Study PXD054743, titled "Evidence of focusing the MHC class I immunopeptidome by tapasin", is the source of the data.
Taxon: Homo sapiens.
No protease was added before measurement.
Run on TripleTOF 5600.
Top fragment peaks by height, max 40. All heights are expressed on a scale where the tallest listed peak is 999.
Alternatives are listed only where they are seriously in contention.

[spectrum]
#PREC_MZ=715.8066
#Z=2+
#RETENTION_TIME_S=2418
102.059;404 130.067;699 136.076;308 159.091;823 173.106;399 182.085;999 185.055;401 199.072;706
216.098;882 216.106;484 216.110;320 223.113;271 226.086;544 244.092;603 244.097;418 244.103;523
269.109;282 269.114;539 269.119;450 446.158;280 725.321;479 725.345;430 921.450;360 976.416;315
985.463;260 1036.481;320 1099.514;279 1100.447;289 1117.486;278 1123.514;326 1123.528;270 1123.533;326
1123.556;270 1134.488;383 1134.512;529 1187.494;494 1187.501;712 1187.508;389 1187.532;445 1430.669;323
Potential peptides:
  NESDM[Oxidation]IRNWSY (confidence 0.99)
Matched intensity: 34% | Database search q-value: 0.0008 | Protein's organism: Homo sapiens | Residues whose order the peaks leave open: N1-E2, S3-D4, M5-I6, R7-N8, S10-Y11
Peak assignments:
- Imm-Y, 136.076
- Imm-W, 159.091
- a2, 216.098
- b2-18, 226.086
- b2, 244.092
- y2, 269.114
- b4, 446.158
- y5, 725.345
- b8, 976.416
- y7, 985.463
- y8-64, 1036.481
- y9-64, 1123.514
- y9, 1187.508